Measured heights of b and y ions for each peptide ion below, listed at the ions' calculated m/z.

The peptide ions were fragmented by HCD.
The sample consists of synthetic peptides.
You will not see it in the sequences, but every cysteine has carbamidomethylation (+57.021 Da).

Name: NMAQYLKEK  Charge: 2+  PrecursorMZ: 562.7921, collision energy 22
147.113 15 y1
246.091 60 b2
276.155 5 y2
317.128 23 b3
404.250 5 y3
440.250 30 y7^2+
505.771 28 y8^2+
517.334 8 y4
680.398 23 y5
721.334 6 b6
808.456 45 y6
879.493 100 y7
978.471 18 b8

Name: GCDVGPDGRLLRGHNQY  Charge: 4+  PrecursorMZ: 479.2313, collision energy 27
182.081 100 y1
218.059 46 b2
310.140 2 y2
333.086 30 b3
386.216 3 y9^3+
387.686 1 y6^2+
405.223 23 y10^3+
424.183 2 y3
432.155 3 b4
475.916 17 y12^3+
489.176 1 b5
494.924 69 y13^3+
527.946 44 y14^3+
535.595 2 b15^3+
566.289 88 y15^3+
578.820 17 y9^2+
607.331 8 y10^2+
664.845 2 y11^2+
713.371 11 y12^2+
741.882 70 y13^2+
802.889 1 b15^2+

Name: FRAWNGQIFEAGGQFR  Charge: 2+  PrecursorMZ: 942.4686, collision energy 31
175.119 71 y1
304.177 37 b2
322.187 12 y2
375.214 11 b3
507.267 13 y4
564.289 27 y5
635.326 100 y6
675.336 14 b5
732.358 14 b6
764.369 28 y7
860.416 50 b7
911.437 81 y8
973.500 32 b8
1024.521 39 y9
1120.569 24 b9
1152.580 9 y10
1209.601 47 y11
1249.611 58 b10
1320.648 22 b11
1323.644 50 y12
1434.691 19 b13
1509.723 29 y13
1562.750 19 b14
1580.760 41 y14

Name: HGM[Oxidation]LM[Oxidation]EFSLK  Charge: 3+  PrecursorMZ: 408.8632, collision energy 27
147.113 56 y1
171.565 8 b3^2+
195.088 9 b2
228.107 7 b4^2+
260.197 33 y2
301.625 16 b5^2+
342.123 49 b3
347.229 35 y3
366.146 7 b6^2+
455.207 100 b4
494.297 37 y4
602.242 9 b5
623.340 53 y5
731.285 9 b6
770.375 9 y6

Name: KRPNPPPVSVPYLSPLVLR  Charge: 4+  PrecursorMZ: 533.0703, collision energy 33
175.119 12 y1
248.653 1 b4^2+
250.681 1 y4^2+
285.203 2 b2
288.203 7 y2
297.180 14 b5^2+
299.208 68 y5^2+
325.191 1 b9^3+
342.724 17 y6^2+
345.706 20 b6^2+
358.214 1 b10^3+
387.271 22 y3
390.565 3 b11^3+
394.232 12 b7^2+
443.767 13 b8^2+
444.919 1 b12^3+
482.614 1 b13^3+
487.283 39 b9^2+
496.299 9 b4
500.355 25 y4
511.624 1 b14^3+
529.324 22 y9^2+
536.817 85 b10^2+
578.858 1 y10^2+
585.343 25 b11^2+
593.352 7 b5
597.408 100 y5
666.875 46 b12^2+
684.440 67 y6
690.405 2 b6
723.417 11 b13^2+
766.933 5 b14^2+
768.961 1 y14^2+
797.524 28 y7
886.526 2 b8
960.588 8 y8
973.558 2 b9
1057.641 10 y9
1072.626 9 b10

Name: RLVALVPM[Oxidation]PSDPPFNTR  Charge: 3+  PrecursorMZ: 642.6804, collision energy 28
175.119 1 y1
276.167 1 y2
317.669 1 y5^2+
326.729 2 b6^2+
366.195 14 y6^2+
369.261 1 b3
375.255 4 b7^2+
390.210 1 y3
423.709 1 y7^2+
440.298 2 b4
448.773 1 b8^2+
515.751 13 y9^2+
553.382 17 b5
634.331 6 y5
637.795 26 y11^2+
652.450 100 b6
687.330 1 y12^2+
731.383 68 y6
846.410 6 y7
896.539 13 b8
933.442 2 y8
1030.495 37 y9
1080.623 1 b10
1177.531 1 y10
1195.650 3 b11
1274.583 2 y11

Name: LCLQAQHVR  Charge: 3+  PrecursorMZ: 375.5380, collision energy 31
175.119 39 y1
206.127 8 y3^2+
274.122 41 b2
274.187 20 y2
305.675 7 y5^2+
369.704 18 y6^2+
411.246 37 y3
426.246 22 y7^2+
506.261 20 y8^2+
539.305 34 y4
610.342 100 y5
738.401 83 y6
851.485 7 y7

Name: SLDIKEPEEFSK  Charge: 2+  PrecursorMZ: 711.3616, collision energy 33
147.113 17 y1
201.123 46 b2
234.145 30 y2
316.150 100 b3
381.213 20 y3
429.234 10 b4
497.248 13 y8^2+
510.256 11 y4
521.259 1 b9^2+
553.790 16 y9^2+
557.329 3 b5
611.304 18 y10^2+
639.298 3 y5
667.846 3 y11^2+
686.372 21 b6
736.351 75 y6
865.394 33 y7
912.467 2 b8
993.489 46 y8
1041.510 7 b9
1106.573 11 y9
1188.578 3 b10
1221.600 16 y10
1275.610 2 b11

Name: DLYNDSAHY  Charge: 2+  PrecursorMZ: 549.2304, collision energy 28
182.081 3 y1
229.118 50 b2
319.140 33 y2
353.643 1 y6^2+
390.177 9 y3
392.182 7 b3
435.175 24 y7^2+
458.693 1 b8^2+
477.209 17 y4
491.717 3 y8^2+
506.225 1 b4
592.236 32 y5
621.251 1 b5
706.279 79 y6
708.284 1 b6
869.342 100 y7
916.380 1 b8
982.427 1 y8

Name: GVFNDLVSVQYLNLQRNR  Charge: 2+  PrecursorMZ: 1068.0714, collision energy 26
175.119 5 y1
304.166 2 b3
533.235 2 b5
646.320 5 b6
652.365 4 y10^2+
695.881 5 y11^2+
745.388 3 b7
745.415 3 y12^2+
801.957 80 y13^2+
859.471 5 y14^2+
916.492 3 y15^2+
990.026 3 y16^2+
1039.561 3 y17^2+
1059.547 100 b10
1222.610 2 b11
1961.024 2 b17